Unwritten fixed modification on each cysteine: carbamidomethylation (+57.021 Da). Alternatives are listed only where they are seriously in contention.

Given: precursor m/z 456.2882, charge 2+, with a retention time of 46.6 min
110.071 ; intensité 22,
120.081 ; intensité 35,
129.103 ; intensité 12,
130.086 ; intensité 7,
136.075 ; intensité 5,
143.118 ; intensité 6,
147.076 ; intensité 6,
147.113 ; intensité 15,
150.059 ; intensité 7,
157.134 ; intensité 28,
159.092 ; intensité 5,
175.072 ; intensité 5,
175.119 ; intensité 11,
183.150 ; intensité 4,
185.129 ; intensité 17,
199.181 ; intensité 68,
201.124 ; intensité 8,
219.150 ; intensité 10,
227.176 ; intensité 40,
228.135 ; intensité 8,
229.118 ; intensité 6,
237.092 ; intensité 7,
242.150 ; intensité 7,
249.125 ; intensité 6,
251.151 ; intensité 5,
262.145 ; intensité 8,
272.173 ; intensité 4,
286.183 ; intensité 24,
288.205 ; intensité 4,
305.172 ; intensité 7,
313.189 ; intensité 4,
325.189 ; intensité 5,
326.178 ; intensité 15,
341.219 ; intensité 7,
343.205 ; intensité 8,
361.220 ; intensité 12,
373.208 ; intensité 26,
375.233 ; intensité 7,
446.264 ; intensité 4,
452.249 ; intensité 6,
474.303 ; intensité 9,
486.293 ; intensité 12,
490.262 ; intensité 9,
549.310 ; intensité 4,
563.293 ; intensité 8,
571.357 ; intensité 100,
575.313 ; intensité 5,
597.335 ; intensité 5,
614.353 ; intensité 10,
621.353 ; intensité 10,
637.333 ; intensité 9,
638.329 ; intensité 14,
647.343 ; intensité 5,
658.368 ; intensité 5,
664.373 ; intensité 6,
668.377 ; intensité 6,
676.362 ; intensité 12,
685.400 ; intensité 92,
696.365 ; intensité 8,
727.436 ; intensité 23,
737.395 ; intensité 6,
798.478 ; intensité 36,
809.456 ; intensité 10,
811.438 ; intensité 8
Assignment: LLNPLVSR
ID confidence: 99%
Could also be: -
Modified residues: none; Calculated mass: 910.5600 Da; Mass error: +2.0 ppm; Backbone bonds with an ion: 6 of 7; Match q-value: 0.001; Order not fixed by the main ion series: V6-S7
Fragment ions: 175.119 = y1, 199.181 = a2, 227.176 = b2, 228.135 = internal-LN, 286.183 = y5(2+), 325.189 = internal-LNP, 341.219 = b3, 343.205 = y6(2+), 361.220 = y3, 474.303 = y4, 571.357 = y5, 668.377 = y6-17, 685.400 = y6, 798.478 = y7

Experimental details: The sample was taken from Mus musculus. Recorded for this sample: material: primary myoblasts; genotype: floxed control (Tnf flox); time: 2 days differentiation; extract: nuclear protein fraction. Digestion was done with trypsin. Tandem mass spectra were obtained on Orbitrap Exploris 480 by means of HCD fragmentation.